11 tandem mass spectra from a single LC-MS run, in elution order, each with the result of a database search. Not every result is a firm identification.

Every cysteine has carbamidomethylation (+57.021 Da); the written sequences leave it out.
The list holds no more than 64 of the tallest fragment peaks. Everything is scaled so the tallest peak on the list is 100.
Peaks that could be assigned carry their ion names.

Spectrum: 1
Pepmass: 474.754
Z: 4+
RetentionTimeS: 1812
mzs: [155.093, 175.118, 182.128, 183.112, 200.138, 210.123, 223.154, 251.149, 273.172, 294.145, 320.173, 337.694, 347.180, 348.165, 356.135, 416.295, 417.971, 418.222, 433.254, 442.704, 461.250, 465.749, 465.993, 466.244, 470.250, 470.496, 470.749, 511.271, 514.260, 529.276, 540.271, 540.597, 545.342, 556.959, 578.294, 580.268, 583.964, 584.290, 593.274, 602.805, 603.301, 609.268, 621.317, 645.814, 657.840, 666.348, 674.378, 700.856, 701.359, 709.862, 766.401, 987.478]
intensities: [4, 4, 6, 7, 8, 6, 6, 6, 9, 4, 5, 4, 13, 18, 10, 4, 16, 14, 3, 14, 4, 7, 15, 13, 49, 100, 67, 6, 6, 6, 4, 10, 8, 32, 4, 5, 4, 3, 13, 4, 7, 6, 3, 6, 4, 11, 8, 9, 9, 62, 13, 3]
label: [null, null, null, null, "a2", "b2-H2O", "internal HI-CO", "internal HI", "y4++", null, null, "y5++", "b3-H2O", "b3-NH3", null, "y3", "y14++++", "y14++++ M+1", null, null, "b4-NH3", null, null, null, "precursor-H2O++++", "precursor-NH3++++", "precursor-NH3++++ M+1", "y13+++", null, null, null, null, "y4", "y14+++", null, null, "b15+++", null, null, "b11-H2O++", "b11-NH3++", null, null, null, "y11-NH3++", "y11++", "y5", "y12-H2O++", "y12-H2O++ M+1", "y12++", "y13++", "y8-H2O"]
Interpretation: QVHISGIRDSEEERIK - 0.99
Matched intensity: 76% | Source protein: Myomesin-1 (Myom1, Q62234) | Order not fixed by the main ion series: Q1-V2, G6-E11, R14-I15

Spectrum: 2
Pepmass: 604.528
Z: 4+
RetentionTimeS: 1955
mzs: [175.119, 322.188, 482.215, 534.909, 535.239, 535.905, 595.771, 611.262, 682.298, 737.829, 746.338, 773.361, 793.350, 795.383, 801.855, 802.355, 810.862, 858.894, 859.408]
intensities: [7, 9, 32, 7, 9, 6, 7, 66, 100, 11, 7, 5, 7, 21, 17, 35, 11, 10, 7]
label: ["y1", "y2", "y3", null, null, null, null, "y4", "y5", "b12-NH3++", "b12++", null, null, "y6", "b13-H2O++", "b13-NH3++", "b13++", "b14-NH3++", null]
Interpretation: QM(ox)KEDAKGK(gg)SEEELAECFR - 0.30; else QM(ox)K(gg)EDAKGKSEEELAECFR - 0.30; else QM(ox)KEDAK(gg)GKSEEELAECFR - 0.30
Source protein: Troponin C, skeletal muscle (Tnnc2, P20801)

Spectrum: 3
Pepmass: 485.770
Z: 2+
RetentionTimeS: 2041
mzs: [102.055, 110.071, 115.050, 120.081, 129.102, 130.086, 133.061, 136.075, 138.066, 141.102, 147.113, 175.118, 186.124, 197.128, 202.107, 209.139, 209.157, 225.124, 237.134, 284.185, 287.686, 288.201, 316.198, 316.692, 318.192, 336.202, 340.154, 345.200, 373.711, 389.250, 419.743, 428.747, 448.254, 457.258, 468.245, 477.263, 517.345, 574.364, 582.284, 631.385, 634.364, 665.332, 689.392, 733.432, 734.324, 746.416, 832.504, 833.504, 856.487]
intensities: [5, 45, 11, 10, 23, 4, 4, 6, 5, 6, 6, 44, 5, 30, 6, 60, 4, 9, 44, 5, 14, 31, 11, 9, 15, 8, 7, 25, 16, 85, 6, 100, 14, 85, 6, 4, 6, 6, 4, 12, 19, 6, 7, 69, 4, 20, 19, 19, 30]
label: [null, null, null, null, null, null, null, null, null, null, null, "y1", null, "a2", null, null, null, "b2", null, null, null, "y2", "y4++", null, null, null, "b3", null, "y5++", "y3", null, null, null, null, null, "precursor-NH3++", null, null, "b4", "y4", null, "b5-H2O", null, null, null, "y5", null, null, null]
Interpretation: (pyro)-QIDK(gg)TLR - 0.99
Matched intensity: 28% | Source protein: Titin (Ttn, A2ASS6) | Order not fixed by the main ion series: Q1-I2
Likely co-fragmented peptide: HVVFIAQR/2 at m/z 485.28, with b2 237.134, b3 336.202, y5 634.364, y6 733.432, y7 832.504

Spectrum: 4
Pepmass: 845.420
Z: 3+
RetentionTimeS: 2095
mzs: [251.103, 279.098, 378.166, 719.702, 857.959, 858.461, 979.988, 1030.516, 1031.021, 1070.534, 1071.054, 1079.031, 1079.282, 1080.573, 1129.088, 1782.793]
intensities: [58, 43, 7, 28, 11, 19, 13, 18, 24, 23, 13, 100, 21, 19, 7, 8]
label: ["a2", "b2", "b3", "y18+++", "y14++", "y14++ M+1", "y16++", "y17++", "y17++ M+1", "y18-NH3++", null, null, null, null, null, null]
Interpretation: DYVPTEDSPRLEVENK(gg)GDKTK - 0.45; else DYVPTEDSPRLEVENKGDK(gg)TK - 0.40
Source protein: Myomesin-1 (Myom1, Q62234)

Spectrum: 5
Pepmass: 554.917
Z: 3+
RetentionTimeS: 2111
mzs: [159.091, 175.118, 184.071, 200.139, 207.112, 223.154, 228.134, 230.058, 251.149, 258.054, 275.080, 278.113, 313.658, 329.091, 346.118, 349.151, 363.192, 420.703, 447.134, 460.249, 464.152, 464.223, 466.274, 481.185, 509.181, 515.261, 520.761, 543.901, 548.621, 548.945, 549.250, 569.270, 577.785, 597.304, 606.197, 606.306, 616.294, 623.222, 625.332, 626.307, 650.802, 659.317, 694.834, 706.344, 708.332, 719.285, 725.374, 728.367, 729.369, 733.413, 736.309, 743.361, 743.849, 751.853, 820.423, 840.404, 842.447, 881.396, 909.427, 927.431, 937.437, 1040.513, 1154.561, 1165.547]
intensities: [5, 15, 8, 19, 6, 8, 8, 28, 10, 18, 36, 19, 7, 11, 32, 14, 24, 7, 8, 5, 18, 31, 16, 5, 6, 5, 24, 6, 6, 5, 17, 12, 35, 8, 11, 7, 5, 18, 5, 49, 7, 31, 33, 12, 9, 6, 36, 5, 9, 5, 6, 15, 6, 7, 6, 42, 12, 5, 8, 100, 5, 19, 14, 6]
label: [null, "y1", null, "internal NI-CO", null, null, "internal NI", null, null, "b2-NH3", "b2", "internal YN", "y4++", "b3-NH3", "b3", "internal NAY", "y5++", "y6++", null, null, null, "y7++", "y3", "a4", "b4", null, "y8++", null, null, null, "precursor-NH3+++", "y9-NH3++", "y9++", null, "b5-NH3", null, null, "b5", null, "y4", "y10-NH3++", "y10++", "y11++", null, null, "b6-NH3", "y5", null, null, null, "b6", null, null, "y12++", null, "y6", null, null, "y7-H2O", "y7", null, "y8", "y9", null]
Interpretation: CNAYNISDVCYKR - 0.99
Matched intensity: 76% | Source protein: Nebulin (Neb, A0A571BF58) | Order not fixed by the main ion series: Y11-K12

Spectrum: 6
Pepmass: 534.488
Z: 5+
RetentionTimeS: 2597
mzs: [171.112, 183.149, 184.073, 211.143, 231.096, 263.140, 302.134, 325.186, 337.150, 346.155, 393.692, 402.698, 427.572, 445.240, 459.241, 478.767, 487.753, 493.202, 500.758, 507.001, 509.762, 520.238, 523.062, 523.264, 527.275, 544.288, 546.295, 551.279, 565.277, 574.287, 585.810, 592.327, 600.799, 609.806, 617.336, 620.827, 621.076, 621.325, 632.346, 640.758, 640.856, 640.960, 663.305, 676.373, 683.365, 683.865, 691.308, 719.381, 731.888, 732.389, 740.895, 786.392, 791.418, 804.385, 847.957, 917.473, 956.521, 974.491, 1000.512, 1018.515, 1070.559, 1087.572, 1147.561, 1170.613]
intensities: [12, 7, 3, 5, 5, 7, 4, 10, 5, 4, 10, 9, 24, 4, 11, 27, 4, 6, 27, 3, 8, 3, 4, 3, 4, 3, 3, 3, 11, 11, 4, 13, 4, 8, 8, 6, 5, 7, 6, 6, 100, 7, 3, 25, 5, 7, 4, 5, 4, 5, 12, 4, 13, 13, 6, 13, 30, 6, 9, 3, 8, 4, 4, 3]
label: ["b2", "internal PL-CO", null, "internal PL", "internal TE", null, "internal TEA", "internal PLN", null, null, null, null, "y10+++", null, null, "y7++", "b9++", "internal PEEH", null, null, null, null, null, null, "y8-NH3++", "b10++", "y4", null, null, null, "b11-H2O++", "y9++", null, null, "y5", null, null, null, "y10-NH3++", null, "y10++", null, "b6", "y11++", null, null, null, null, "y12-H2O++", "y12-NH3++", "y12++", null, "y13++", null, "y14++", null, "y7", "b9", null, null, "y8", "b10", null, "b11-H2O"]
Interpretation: VAPEEHPTLLTEAPLNPK(gg)ANREK - 0.99
Matched intensity: 61% | Order not fixed by the main ion series: V1-A2, P3-H6, P7-L9, P17-K18, N20-K23

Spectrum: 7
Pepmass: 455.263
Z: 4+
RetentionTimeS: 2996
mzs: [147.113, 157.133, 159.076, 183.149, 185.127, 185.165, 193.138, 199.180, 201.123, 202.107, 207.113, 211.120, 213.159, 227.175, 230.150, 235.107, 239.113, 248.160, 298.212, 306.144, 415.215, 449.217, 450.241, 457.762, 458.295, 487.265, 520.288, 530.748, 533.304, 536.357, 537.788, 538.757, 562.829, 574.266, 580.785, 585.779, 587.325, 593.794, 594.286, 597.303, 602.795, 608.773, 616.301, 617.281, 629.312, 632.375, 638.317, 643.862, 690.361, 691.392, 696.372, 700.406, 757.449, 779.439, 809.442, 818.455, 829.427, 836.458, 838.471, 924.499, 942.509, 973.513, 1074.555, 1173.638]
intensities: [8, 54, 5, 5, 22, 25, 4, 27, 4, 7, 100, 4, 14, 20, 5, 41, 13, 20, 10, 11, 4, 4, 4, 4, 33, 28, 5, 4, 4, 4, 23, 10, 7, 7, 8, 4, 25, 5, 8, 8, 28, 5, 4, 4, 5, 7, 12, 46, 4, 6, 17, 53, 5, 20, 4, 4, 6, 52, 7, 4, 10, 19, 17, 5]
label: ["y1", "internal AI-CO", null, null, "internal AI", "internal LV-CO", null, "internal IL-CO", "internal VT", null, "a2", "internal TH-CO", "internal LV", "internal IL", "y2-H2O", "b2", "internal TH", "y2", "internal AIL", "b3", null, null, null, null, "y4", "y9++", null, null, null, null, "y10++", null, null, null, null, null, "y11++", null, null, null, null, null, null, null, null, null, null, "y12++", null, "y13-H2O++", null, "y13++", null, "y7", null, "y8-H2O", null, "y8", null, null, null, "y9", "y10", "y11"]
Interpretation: AYAILLVTHGPSHPITK - 0.99
Matched intensity: 75% | Source protein: Histone-lysine N-methyltransferase Smyd1 (Smyd1, P97443) | Order not fixed by the main ion series: A1-Y2, P11-H13, P14-I15

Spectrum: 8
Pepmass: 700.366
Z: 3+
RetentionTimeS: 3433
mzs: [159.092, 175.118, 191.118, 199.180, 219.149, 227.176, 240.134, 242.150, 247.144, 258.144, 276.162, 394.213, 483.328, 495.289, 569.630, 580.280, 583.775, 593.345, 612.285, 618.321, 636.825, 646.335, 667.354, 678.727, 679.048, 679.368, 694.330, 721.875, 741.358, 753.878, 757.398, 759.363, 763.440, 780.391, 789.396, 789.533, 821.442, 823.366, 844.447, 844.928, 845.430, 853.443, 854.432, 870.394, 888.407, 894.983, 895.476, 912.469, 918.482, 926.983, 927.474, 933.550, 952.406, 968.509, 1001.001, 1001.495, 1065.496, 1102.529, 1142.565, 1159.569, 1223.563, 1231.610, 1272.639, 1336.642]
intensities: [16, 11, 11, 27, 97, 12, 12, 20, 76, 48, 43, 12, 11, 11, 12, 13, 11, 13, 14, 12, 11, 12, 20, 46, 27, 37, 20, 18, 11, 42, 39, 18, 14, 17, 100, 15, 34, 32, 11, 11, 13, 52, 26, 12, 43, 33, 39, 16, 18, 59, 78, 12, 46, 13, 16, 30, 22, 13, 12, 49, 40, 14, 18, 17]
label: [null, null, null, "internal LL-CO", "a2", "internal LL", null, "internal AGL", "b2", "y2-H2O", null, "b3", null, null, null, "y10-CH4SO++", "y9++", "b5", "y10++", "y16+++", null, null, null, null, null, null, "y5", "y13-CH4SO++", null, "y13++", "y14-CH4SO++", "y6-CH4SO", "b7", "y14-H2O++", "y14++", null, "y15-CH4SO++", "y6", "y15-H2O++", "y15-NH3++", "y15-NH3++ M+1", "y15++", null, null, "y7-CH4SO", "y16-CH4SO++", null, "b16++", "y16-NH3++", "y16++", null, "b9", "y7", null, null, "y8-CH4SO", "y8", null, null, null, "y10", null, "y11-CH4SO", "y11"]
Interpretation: VFFKAGLLGTLEEM(ox)RDEK - 0.99
Matched intensity: 66% | Source protein: Myosin-4 (Myh4, Q5SX39) | Order not fixed by the main ion series: V1-F2, G6-L7, M14-D16, E17-K18

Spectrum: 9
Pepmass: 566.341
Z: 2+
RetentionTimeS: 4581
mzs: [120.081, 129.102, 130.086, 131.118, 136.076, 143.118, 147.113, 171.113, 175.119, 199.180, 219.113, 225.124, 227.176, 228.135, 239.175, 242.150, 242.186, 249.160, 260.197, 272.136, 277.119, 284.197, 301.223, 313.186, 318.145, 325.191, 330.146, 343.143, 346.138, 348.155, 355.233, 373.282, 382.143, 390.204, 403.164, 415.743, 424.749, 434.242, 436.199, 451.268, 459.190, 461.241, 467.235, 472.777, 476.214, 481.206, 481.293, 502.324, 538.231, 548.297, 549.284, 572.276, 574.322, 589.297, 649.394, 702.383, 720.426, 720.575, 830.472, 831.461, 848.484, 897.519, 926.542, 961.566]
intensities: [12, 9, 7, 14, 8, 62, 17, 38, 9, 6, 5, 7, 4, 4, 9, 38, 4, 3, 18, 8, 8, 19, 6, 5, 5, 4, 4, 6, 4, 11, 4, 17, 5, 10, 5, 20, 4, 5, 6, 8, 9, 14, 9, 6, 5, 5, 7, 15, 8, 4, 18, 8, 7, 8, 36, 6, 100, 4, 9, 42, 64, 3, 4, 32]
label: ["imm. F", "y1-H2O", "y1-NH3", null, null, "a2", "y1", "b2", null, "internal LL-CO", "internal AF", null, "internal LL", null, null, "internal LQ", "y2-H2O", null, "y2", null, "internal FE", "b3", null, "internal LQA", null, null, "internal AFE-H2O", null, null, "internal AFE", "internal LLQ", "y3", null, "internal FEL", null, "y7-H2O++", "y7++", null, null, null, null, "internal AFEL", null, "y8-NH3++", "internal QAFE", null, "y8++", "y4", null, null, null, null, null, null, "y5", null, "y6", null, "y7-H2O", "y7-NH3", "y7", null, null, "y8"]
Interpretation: GLLQAFELLK - 0.99
Matched intensity: 76% | Source protein: Titin (Ttn, A2ASS6) | Order not fixed by the main ion series: G1-L2

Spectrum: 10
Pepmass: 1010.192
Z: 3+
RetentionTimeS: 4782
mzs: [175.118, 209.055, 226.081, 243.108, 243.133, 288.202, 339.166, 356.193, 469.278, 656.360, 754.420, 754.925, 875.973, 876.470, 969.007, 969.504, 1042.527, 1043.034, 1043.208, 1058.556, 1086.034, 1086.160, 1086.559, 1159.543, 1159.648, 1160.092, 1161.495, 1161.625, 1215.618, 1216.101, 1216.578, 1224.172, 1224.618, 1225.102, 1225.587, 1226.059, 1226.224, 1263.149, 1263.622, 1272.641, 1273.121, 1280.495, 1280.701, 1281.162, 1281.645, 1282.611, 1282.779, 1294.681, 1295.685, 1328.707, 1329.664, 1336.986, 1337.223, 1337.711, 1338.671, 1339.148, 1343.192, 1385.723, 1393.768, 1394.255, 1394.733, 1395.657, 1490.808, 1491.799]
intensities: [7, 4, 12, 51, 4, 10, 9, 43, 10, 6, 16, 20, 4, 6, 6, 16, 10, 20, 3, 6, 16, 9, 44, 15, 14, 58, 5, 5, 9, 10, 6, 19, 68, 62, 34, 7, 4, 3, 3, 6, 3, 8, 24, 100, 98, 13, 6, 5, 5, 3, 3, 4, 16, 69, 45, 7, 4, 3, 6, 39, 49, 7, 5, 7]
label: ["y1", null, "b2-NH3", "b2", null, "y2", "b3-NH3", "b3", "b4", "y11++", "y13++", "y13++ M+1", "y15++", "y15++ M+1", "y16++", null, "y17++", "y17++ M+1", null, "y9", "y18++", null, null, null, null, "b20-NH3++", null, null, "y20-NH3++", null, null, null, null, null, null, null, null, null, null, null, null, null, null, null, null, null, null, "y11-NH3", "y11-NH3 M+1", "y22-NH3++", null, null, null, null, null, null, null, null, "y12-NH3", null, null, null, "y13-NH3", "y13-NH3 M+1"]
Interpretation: NQLLLEFSFWNEPVPRPGPNIYELR - 0.99
Matched intensity: 29% | Source protein: Protein NipSnap homolog 2 (Nipsnap2, O55126) | Order not fixed by the main ion series: N1-Q2, L5-F7, N11-E12, P13-V14, P15-R16, P17-E23

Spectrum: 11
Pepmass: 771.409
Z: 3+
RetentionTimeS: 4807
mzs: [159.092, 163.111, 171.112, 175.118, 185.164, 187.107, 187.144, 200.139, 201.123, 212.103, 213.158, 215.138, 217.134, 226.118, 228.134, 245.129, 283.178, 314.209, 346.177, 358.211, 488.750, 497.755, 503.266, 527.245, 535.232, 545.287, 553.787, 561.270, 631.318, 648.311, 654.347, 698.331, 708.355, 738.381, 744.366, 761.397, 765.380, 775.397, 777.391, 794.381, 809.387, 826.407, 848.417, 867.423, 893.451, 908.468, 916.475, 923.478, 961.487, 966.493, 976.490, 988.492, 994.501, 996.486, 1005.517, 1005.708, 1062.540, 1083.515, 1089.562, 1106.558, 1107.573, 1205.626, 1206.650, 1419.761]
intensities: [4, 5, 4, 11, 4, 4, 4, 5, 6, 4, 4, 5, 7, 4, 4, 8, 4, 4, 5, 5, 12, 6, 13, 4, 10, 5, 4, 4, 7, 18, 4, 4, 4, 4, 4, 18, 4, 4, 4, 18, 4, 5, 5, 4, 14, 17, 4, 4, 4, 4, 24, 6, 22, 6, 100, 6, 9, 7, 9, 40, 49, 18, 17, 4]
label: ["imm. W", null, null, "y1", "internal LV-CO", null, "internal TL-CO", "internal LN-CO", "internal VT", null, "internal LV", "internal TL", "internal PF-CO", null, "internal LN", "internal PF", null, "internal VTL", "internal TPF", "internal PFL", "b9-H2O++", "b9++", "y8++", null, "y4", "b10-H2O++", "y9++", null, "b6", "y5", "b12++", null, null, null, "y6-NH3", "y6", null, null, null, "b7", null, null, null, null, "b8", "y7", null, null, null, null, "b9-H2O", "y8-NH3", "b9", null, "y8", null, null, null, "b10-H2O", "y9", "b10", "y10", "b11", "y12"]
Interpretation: KWSGATYVTLVTPFLLNMDR - 0.99
Matched intensity: 81% | Source protein: NAD(P)H oxidoreductase RTN4IP1, mitochondrial (Rtn4ip1, Q924D0) | Order not fixed by the main ion series: K1-T6, N17-D19

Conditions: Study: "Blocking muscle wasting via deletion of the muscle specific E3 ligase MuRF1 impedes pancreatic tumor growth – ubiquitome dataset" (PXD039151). The sample under study is from Mus musculus. Digest: trypsin. Data were collected with HCD fragmentation on Orbitrap Fusion Lumos.